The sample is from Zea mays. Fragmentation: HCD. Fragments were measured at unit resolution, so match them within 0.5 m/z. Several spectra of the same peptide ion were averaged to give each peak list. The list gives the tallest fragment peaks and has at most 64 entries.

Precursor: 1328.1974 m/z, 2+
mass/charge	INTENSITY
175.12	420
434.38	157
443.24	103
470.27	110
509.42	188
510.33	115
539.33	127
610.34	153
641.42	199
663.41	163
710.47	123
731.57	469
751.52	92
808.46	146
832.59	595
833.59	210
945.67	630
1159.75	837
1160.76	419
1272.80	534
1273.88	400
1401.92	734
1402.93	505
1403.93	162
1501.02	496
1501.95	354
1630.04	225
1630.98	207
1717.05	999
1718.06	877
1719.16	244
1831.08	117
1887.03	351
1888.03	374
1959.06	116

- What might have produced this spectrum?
  SYLNYGAGISEVEIDVLTGATTILR
Probability correct: 99%

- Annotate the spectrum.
  1717.05: y16; 1718.06: y16+i; 1159.75: y11; 1401.92: y13; 945.67: y9; 832.59: y8; 1272.80: y12; 1402.93: y13+i; 1501.02: y14; 731.57: y7; 175.12: y1; 1160.76: y11+i; 1273.88: y12+i; 1888.03: y18+i; 1501.95: y14+i; 1887.03: y18; 1630.04: y15; 833.59: y8+i; 1630.98: y15+i; 641.42: b5; 808.46: b8-H2O

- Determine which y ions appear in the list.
  y1, y7, y8, y9, y11, y12, y13, y14, y15, y16 and y18.

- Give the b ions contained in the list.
  b5.